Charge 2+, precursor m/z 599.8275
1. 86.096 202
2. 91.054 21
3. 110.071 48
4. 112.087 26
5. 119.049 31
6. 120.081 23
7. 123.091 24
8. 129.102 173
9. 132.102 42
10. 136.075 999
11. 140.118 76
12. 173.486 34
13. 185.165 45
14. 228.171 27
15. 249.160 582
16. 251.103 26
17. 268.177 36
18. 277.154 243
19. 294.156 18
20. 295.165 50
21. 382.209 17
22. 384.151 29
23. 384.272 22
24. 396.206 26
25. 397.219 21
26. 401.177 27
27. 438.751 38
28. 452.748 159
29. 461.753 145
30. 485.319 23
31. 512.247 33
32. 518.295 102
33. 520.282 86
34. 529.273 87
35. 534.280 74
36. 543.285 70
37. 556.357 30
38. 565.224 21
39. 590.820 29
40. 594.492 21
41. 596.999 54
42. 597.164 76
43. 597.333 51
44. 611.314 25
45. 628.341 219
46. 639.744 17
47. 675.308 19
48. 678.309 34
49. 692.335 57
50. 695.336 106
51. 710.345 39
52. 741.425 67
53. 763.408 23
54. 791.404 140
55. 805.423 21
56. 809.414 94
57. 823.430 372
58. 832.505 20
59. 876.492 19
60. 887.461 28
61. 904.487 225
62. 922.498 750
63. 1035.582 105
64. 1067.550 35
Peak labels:
y1 +L: 132.102
y2 +Y: 295.165
y5 +RED: 695.336
y6 +K: 823.430
y7 +V: 922.498
y7^2: 461.753
y8 +L: 1035.582
y8^2: 518.295
b2 +YL: 277.154
b7: 904.487
b7^2: 452.748
b8 +Y: 1067.550
b8^2: 534.280
y5-NH3: 678.309
y6-H2O: 805.423
b7-NH3: 887.461
a2: 249.160
a7: 876.492
parent-H2O^2: 590.820
internal VK: 228.171
internal VKR: 384.272
internal RED: 401.177
internal KRED: 529.273
imm. L/I: 86.096
imm. R-NH3: 112.087
imm. Y: 136.075
Best hit: YLVKREDYL 0.99
Formula: C56H87N13O16
Theoretical neutral mass: 1197.6394 Da
Share of listed intensity explained: 71%
Bonds covered: 6 of 8
Neutral mass: 1197.640 Da
Residues whose order the peaks leave open: R5-D7

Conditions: The sample was prepared from Homo sapiens. Experimental condition: run type: fraction series; strain: SK-N-MC expressing HLA-A*02:01; material: cells; health: Ewing sarcoma; treatment: interferon gamma; dose: 100 IU/mL; time: 24 h; extract: HLA class I peptides (bb7.2 immunoprecipitation); fraction: 9. The analysis was done without digesting the sample with a protease. The fragmentation method was HCD, and the measurements were made on Orbitrap Fusion.